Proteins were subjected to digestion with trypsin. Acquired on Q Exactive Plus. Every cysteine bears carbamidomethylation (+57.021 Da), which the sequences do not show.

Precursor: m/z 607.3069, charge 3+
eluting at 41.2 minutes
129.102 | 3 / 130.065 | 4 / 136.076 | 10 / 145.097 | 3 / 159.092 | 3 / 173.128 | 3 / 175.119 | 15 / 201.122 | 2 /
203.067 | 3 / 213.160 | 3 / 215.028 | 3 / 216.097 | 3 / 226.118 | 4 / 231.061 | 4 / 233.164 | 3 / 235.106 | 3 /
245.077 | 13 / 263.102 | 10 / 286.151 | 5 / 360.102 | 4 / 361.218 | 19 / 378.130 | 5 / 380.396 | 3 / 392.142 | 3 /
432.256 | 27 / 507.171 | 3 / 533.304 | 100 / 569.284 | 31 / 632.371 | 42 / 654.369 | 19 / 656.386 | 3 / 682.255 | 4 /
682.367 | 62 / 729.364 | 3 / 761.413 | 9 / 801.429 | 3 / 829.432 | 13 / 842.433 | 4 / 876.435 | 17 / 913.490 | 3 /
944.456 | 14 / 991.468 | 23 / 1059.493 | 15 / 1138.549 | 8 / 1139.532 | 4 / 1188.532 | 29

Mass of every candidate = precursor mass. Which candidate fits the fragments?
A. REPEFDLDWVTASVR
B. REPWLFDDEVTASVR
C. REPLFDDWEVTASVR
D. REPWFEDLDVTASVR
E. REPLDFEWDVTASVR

B fits best. b and y ions matched: 7 for A, 16 for B, 9 for C, 8 for D and 7 for E.

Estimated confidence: confident
What each peak is: {"175.119": "y1 +R", "361.218": "y3 +SV", "432.256": "y4 +A", "533.304": "y5 +T", "632.371": "y6 +V", "761.413": "y7 +E", "876.435": "y8 +D", "991.468": "y9 +D", "1138.549": "y10 +F", "286.151": "b2 +RE", "569.284": "b4 +PW", "682.367": "b5 +L", "829.432": "b6 +F", "944.456": "b7 +D", "1059.493": "b8 +D", "1188.532": "b9 +E", "654.369": "a5", "173.128": "int VT-CO", "201.122": "int VT", "203.067": "int DD-CO", "231.061": "int DD", "235.106": "int FD-CO", "245.077": "int DE", "263.102": "int FD", "360.102": "int DDE", "378.130": "int FDD", "507.171": "int FDDE", "159.092": "immonium W"}